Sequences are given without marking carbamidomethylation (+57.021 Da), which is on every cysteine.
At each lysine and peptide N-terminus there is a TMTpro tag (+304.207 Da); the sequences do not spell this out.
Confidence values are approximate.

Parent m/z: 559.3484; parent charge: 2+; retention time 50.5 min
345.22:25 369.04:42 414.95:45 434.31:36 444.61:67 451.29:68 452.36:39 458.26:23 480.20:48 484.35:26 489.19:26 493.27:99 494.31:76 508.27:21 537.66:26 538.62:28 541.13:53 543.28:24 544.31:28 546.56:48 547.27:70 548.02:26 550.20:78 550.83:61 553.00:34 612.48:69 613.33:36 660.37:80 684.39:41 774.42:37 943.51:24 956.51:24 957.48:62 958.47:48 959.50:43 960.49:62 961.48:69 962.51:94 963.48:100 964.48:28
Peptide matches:
1. ELLPSVR	highly likely
Modified residues: only the fixed ones; Backbone bonds with an ion: 4 of 6; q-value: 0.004; Protein: Ferroptosis suppressor protein 1 (AIFM2, Q9BRQ8); Location: 183-189; Taxon: Homo sapiens; Precursor neutral mass: 1116.682 Da; Residues the ladder does not order: P4-V6
Annotation: 434.31 -> b1; 458.26 -> y4; 547.27 -> b2; 550.20 -> precursor-H2O++; 660.37 -> b3; 684.39 -> y6; 943.51 -> b6

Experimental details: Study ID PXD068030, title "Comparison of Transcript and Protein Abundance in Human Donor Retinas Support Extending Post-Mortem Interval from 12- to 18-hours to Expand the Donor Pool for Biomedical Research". Sample organism: Homo sapiens. Sample conditions: material: retina (macular punch inferior to fovea); mixed in multiplex: post-mortem interval 12 h and 18 h, 7 donors; fraction: high pH fraction 23% acetonitrile. Protein digestion was performed with trypsin. The mass spectrometer used was Orbitrap Eclipse, with CID as the fragmentation method. MS2 resolution: low (0.5 m/z tolerance).